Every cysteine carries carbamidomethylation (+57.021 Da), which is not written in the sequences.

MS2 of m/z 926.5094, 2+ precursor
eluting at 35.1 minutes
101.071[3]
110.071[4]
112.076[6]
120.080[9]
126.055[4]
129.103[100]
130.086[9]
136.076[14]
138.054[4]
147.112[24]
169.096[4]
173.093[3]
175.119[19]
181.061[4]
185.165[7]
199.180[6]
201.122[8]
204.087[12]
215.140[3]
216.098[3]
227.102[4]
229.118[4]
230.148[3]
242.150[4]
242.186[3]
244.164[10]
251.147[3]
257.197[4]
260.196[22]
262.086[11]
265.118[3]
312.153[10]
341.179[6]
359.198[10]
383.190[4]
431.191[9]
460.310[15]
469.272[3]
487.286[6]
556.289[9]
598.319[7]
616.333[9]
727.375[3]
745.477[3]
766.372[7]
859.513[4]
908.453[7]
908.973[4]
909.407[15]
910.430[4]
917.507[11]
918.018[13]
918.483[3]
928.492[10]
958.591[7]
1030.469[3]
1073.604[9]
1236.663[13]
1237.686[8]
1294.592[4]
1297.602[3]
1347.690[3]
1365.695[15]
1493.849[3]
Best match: ETKKEYDVNTAISLLK, probability 99%
Modified residues: none
Molecular formula: C82H138N20O28
Monoisotopic mass: 1850.9989 Da
Matched intensity: 50%
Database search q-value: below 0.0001
Order taken from the database: E1-K3, T10-I12, S13-L14
Marked peaks:
129.103 → y1-H2O
130.086 → y1-NH3
136.076 → immonium Y
147.112 → y1
242.186 → y2-H2O
260.196 → y2
341.179 → b3-H2O
359.198 → b3
460.310 → y4
469.272 → b4-H2O
487.286 → b4
598.319 → b5-H2O
616.333 → b5
745.477 → y7
859.513 → y8
917.507 → parent-H2O++
958.591 → y9
1073.604 → y10
1236.663 → y11
1347.690 → y12-H2O
1493.849 → y13

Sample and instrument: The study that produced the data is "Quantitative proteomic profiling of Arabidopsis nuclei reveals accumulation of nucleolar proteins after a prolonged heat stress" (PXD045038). Species: Arabidopsis thaliana. Experimental condition: strain: Col-0; material: seedling nuclei; time: 15-day-old seedlings; medium: MS medium with 1% sucrose; extract: nuclear protein extract. Proteolytic enzyme: trypsin. The experiment used Q Exactive Plus as its mass spectrometer.